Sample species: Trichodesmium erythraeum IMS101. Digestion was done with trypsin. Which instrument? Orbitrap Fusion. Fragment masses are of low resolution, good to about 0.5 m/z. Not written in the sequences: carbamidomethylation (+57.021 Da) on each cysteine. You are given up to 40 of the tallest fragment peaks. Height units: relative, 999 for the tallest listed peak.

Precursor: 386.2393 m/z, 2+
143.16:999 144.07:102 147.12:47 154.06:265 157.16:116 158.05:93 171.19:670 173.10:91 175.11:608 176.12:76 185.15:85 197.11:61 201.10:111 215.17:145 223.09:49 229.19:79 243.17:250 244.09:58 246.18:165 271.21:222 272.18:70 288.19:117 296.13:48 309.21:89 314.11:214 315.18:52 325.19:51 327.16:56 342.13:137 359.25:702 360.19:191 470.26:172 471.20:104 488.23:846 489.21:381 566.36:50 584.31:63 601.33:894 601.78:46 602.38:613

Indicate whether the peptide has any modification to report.
Modifications to report: none.

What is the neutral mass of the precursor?
Taking the proton mass 1.00728 off the m/z and then multiplying by 2 gives 770.464 Da.

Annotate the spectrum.
a2 at 143.16; y5 at 601.33; y4 at 488.23; y3 at 359.25; b2 at 171.19; y1 at 175.11; y2-NH3 at 271.21; y3 isotope at 360.19; y4-H2O at 470.26; y3-NH3 at 342.13; y2 at 288.19; y1-H2O at 157.16; y5-NH3 at 584.31

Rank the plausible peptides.
GLLEAIR
Certainty: probable, 95%
Other candidates: none close